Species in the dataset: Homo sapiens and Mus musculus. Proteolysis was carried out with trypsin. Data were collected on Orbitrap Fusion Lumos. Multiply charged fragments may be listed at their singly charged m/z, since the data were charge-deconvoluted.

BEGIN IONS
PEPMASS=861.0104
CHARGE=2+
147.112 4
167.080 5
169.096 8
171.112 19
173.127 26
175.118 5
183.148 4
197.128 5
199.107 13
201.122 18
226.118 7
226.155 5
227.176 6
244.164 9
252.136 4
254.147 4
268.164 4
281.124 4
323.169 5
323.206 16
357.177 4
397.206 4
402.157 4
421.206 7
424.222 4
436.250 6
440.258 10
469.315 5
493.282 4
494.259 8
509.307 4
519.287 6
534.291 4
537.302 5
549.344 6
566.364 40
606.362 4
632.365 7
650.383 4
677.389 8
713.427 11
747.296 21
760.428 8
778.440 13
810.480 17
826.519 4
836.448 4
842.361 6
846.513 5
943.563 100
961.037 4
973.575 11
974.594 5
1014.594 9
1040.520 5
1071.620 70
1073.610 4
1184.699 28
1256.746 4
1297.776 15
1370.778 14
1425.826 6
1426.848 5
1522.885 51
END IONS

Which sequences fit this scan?
TPPGALLGAPPPLVPAPR
ID confidence: very high, 99%

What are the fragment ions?
AP internal (169.096), a2 (171.112), y1 (175.118), VP internal (197.128), b2 (199.107), PGA internal (226.118), LL internal (227.176), a3 (268.164), PPGA internal (323.169), b5 (424.222), PPGAL internal (436.250), y4 (440.258), a6 (509.307), b6-H2O (519.287), b6 (537.302), b7-H2O (632.365), b7 (650.383), y15^2 (713.427), b9-H2O (760.428), b9 (778.440), y17^2 (810.480), y8 (846.513), y9 (943.563), y10 (1014.594), y11 (1071.620), y12 (1184.699), y13 (1297.776), y15 (1425.826), y16 (1522.885)

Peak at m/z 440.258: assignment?
Peak m/z 440.258 -> y4: the last 4 residues (PAPR), charge 1+.

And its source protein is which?
Probable fibrosin-1 (FBRS, Q9HAH7, Homo sapiens), residues 428 to 445; number of other genes with the same peptide: 1.